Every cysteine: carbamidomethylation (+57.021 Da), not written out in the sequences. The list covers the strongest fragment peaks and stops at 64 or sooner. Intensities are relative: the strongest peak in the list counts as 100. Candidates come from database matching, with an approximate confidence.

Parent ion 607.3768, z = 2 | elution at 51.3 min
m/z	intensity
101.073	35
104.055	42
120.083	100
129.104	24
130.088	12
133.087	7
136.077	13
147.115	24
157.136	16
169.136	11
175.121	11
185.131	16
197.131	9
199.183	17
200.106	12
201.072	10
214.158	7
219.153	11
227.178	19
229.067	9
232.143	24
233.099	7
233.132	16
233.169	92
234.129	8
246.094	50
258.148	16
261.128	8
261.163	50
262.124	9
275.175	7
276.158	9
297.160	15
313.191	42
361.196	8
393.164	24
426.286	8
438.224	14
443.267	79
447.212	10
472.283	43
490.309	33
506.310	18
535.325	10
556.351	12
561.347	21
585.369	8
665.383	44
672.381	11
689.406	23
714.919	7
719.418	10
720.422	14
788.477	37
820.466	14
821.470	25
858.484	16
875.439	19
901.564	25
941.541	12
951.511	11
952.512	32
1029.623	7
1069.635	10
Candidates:
- LAQLVQAPFVK (0.99)
Formula: C58H96N14O14; Calculated mass: 1212.7230 Da; Error: +13.2 ppm; Share of listed intensity explained: 32%; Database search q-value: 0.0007; Protein's organism: Carnobacterium maltaromaticum
Explained peaks:
101.07,Imm-Q
120.08,Imm-F
129.10,y1-H2O
130.09,y1-NH3
147.12,y1
157.14,a2
185.13,b2
297.16,internal-QAP
313.19,b3
490.31,y4
561.35,y5
672.38,y6-NH3
689.41,y6
788.48,y7
901.56,y8
1029.62,y9
Probable second peptide in the scan: FLMTYLPAQK (2+, m/z 606.34): b2 261.16, y2 275.18, y4 443.27, y5 556.35, y6 719.42, y7 820.47, y8 951.51

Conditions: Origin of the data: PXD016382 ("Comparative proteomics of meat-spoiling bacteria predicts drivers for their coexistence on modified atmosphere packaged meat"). The sample: material: bacterial cells; medium: meat simulation medium; time: exponential growth phase. The enzyme used for digestion was trypsin. Instrument: Q Exactive HF-X; fragmentation: HCD.